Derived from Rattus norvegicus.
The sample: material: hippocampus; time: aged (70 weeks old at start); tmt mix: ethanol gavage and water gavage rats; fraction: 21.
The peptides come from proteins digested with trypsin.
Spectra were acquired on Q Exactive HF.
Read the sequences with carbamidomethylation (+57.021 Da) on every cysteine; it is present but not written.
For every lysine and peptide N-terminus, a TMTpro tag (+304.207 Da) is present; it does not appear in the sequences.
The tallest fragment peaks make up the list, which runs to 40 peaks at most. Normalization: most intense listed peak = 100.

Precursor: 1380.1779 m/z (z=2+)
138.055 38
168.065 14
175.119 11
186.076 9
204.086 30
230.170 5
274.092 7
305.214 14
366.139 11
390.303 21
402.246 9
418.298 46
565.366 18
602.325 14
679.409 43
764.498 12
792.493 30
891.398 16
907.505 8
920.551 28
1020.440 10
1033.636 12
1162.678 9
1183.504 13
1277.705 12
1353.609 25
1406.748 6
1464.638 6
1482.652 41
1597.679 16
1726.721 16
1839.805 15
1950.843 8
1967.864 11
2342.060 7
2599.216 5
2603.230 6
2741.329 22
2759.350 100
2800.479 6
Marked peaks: 175.119 y1; 305.214 whole tag; 390.303 a1; 402.246 y3; 418.298 b1; 565.366 b2; 602.325 y5; 679.409 b3; 764.498 a4; 792.493 b4; 891.398 y7; 920.551 b5; 1020.440 y8; 1033.636 b6; 1162.678 b7; 1183.504 y9; 1277.705 b8; 1353.609 y11; 1406.748 b9; 1464.638 y12-H2O; 1482.652 y12; 1597.679 y13; 1726.721 y14; 1839.805 y15; 1950.843 y16-NH3; 1967.864 y16; 2342.060 y19; 2759.350 prec
Best hit: IFNIQLEDEGLYECEAENIR - firm, 99%
PTMs: only the fixed ones | Precursor error: -1.2 ppm | Intensity explained: 78% | Backbone bonds with an ion: 15 of 19 | Protein match: Contactin-1 (Cntn1, Q63198) | Residues: 297-316 | Protein's organism: Rattus norvegicus | Neutral mass: 2758.341 Da | Residues whose order the peaks leave open: G10-L11, C14-E15, A16-E17, N18-I19